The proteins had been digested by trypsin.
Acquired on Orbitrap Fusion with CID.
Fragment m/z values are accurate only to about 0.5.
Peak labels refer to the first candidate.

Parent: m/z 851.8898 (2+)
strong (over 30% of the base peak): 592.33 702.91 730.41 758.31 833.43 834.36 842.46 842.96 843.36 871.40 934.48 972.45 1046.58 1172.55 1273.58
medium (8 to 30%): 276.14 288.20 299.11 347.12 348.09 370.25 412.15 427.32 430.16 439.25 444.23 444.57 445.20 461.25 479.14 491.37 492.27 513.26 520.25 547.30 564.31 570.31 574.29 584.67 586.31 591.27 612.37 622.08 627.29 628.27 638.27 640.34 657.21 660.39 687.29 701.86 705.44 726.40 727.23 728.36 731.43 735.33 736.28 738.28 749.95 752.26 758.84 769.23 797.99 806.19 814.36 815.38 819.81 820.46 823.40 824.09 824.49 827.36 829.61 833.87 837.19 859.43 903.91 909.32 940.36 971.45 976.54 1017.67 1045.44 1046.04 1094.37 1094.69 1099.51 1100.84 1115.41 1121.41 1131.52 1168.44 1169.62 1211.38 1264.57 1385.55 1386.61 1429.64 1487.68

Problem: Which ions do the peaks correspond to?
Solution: {"276.14": "y2 +EK", "439.25": "y3 +Y", "586.31": "y4 +M[Oxidation]", "657.21": "y5 +A", "758.31": "y6 +T", "871.40": "y7 +L", "1115.41": "y9 +DE", "1172.55": "y10 +G", "1273.58": "y11 +T", "1386.61": "y12 +I", "1487.68": "y13 +T", "430.16": "b4", "1046.58": "b10", "1264.57": "b12 +AM[Oxidation]", "299.11": "b3-H2O", "412.15": "b4-H2O", "513.26": "b5-H2O", "570.31": "b6-H2O", "814.36": "b8-H2O", "1099.51": "b11-H2O", "842.46": "parent-H2O++"}

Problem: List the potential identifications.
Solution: SQTITGDELTAM[Oxidation]YEK
Match probability: 0.99